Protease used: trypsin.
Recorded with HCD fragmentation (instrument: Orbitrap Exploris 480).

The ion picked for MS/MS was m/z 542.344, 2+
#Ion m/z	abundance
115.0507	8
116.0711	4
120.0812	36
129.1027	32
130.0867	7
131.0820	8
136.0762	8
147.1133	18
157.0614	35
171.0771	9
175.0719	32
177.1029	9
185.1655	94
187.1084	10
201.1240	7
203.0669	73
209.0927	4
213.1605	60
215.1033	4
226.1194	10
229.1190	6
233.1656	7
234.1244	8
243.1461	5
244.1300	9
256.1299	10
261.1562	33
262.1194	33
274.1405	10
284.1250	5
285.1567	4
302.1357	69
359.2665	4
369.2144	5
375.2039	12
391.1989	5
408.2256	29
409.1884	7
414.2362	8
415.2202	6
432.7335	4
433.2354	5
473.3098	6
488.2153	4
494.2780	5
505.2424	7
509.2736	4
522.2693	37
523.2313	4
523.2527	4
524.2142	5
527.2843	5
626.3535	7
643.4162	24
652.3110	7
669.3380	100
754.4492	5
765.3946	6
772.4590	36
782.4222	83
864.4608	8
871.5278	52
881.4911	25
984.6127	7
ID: VLVEGINLVK
Confidence in the match: almost certain
Lower-ranked matches: none
Modifications: none
Elemental formula: C50H90N12O14
Calculated monoisotopic mass: 1082.6699 Da
Backbone bonds with an ion: 7 of 9
Neutral mass: 1082.673 Da
Peak identities: 129.1027 (y1-H2O); 130.0867 (y1-NH3); 147.1133 (y1); 185.1655 (a2); 213.1605 (b2); 285.1567 (int(GIN)); 359.2665 (y3); 473.3098 (y4); 643.4162 (y6); 754.4492 (y7-H2O); 772.4590 (y7); 871.5278 (y8); 984.6127 (y9)